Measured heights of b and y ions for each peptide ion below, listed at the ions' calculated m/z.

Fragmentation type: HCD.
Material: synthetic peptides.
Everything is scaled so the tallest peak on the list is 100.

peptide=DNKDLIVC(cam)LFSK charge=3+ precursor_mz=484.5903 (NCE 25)
147.1128 4 y1
234.1448 9 y2
327.6676 17 y5++
350.1872 4 b6++
358.1721 3 b3
377.2018 34 y6++
381.2133 14 y3
399.7214 4 b7++
433.7439 3 y7++
473.1991 10 b4
479.7368 2 b8++
494.2973 24 y4
586.2831 86 b5
611.8469 5 y10++
654.3279 89 y5
699.3672 65 b6
753.3964 100 y6
798.4356 9 b7
866.4804 3 y7
958.4662 1 b8

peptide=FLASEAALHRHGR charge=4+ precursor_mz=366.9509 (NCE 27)
175.1190 3 y1
232.1404 2 y2
261.1598 9 b2
263.1539 2 y4++
282.8317 2 y7+++
306.5107 2 y8+++
331.6833 13 y5++
369.1993 7 y3
378.5356 7 y10+++
388.2253 17 y6++
423.7439 32 y7++
459.2625 71 y8++
523.7838 60 y9++
525.3004 2 y4
567.2997 100 y10++
602.8183 28 y11++

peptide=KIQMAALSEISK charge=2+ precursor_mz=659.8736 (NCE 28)
147.1128 23 y1
234.1448 82 y2
242.1863 35 b2
347.2289 30 y3
370.2449 25 b3
378.7255 2 b7++
422.2415 2 b8++
476.2715 10 y4
486.7628 3 b9++
501.2854 18 b4
539.2841 12 y10++
543.3048 2 b10++
563.3035 38 y5
572.3225 22 b5
586.8208 8 b11++
595.8261 10 y11++
643.3596 20 b6
676.3876 32 y6
747.4247 47 y7
756.4437 20 b7
818.4618 55 y8
843.4757 7 b8
949.5023 60 y9
972.5182 33 b9
1077.5609 100 y10
1085.6023 27 b10
1172.6344 10 b11
1190.6449 45 y11

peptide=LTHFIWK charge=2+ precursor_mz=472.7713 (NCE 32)
147.1128 59 y1
215.1390 14 b2
333.1921 43 y2
352.1979 23 b3
365.7054 100 y5++
399.7185 3 b6++
416.2292 52 y6++
446.2762 25 y3
499.2664 41 b4
593.3446 49 y4
612.3504 13 b5
730.4035 45 y5
798.4297 3 b6
831.4512 23 y6

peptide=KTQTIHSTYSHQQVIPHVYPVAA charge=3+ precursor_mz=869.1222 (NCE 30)
161.0921 12 y2
260.1605 8 y3
357.2133 88 y4
358.2085 15 b3
520.2766 35 y5
572.3402 15 b5
642.8202 12 b11++
706.8495 23 b12++
709.3992 19 b6
770.8788 35 b13++
820.4130 54 b14++
853.4567 23 y8
876.9550 100 b15++
925.4814 15 b16++
966.5407 8 y9
994.0109 46 b17++
1043.5450 35 b18++
1125.0768 46 b19++

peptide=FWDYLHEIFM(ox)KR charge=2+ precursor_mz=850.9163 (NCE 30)
175.1190 40 y1
303.2139 8 y2
334.1550 35 b2
449.1819 88 b3
488.7553 36 y7++
545.2973 9 y8++
597.3177 10 y4
626.8290 31 y9++
684.3425 46 y10++
710.4018 27 y5
725.3293 8 b5
777.3821 29 y11++
839.4444 43 y6
862.3882 22 b6
976.5033 100 y7
991.4308 12 b7
1089.5874 35 y8
1367.6776 13 y10

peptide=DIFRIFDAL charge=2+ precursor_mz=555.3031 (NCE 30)
132.1019 65 y1
203.1390 32 y2
229.1183 24 b2
318.1660 3 y3
376.1867 5 b3
454.2372 22 b7++
532.2878 18 b4
645.3719 15 b5
734.4196 6 y6
792.4403 20 b6
881.4880 46 y7
907.4672 100 b7
978.5043 79 b8

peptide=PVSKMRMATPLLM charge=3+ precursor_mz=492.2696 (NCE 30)
150.0583 91 y1
197.1284 22 b2
263.1424 28 y2
284.1605 5 b3
412.2554 2 b4
451.2410 2 b8++
501.7648 36 b9++
550.2912 40 b10++
606.8332 100 b11++
663.3752 16 b12++
901.4747 3 b8
1002.5223 11 b9
1212.6592 9 b11

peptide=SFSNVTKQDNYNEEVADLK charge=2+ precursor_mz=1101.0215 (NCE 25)
147.1128 12 y1
235.1077 5 b2
260.1969 100 y2
322.1397 3 b3
375.2238 26 y3
436.1827 14 b4
446.2609 34 y4
535.2511 35 b5
545.3293 18 y5
636.2988 14 b6
674.3719 16 y6
699.8179 3 b12++
764.3392 4 b13++
764.3937 9 b7
783.3757 6 y13++
803.4146 6 y7
828.8605 14 b14++
833.8996 16 y14++
878.3947 8 b15++
883.4338 9 y15++
892.4523 22 b8
917.4575 10 y8
940.4553 10 y16++
971.4267 23 b17++
983.9713 26 y17++
1007.4792 27 b9
1027.9688 6 b18++
1057.5055 3 y18++
1080.5208 10 y9
1121.5222 8 b10
1194.5637 27 y10
1284.5854 9 b11
1309.5907 27 y11
1398.6284 4 b12
1437.6492 35 y12
1527.6710 5 b13
1565.7441 18 y13
1656.7136 9 b14
1666.7919 25 y14
1755.7820 12 b15
1765.8602 3 y15
1826.8191 9 b16
1941.8461 34 b17